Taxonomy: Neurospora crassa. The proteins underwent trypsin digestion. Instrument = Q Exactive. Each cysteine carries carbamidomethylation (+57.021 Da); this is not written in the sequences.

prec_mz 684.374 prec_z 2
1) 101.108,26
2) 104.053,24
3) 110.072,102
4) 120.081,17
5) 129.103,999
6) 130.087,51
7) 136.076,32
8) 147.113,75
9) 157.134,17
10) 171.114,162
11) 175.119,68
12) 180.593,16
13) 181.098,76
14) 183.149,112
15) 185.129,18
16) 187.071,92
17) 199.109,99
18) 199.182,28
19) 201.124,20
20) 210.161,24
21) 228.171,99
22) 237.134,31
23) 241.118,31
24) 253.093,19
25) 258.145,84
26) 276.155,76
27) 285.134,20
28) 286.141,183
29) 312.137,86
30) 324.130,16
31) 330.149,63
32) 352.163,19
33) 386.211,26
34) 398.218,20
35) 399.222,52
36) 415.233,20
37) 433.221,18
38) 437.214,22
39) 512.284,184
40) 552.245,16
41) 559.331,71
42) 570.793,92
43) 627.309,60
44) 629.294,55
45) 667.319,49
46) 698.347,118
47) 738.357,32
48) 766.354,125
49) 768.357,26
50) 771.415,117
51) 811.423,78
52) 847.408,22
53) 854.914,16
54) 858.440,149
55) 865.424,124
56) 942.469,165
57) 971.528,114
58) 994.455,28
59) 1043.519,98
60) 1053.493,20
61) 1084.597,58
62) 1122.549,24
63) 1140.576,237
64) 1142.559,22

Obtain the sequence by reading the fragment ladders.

Given a precursor m/z of 684.374 and a charge of 2+, the neutral mass equals 1366.733 Da.

y ladder from the C-terminus, baseline water + proton = 19.018:
y1 147.113: +128.095 = K
y2 276.155: +129.042 = E
y4 512.284: +236.129 = a gap that fits H + V (order open)
y5 627.309: +115.025 = D
y6 698.347: +71.038 = A
y7 811.423: +113.076 = L/I
y8 942.469: +131.046 = M
y9 1043.519: +101.050 = T
y10 1140.576: +97.057 = P
Delta mass, final y ion to intact peptide (MH+): 227.16 = a gap that fits K + V (order open)

The steps fix {227.16}PTMLAD{236.129}EK, where a mass stands for residues that they leave open. Any L could be I.

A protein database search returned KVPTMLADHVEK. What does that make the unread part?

227.16 Da is KV, whose residues add up to 227.163.
236.129 Da is HV, whose residues add up to 236.127.
Calculated mass 1366.728 Da; observed 1366.733 Da.

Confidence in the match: 0.99
Interpreted peaks: 101.108 [a1] | 104.053 [immonium M] | 110.072 [immonium H] | 129.103 [y1-H2O] | 130.087 [y1-NH3] | 147.113 [y1] | 210.161 [b2-H2O] | 228.171 [b2] | 258.145 [y2-H2O] | 276.155 [y2] | 312.137 [PTM-H2O internal] | 324.130 [ADH internal] | 330.149 [PTM internal] | 352.163 [DHV internal] | 437.214 [LADH internal] | 512.284 [y4] | 570.793 [y10++] | 627.309 [y5] | 629.294 [PTMLAD internal] | 698.347 [y6] | 811.423 [y7] | 942.469 [y8] | 1043.519 [y9] | 1122.549 [y10-H2O] | 1140.576 [y10]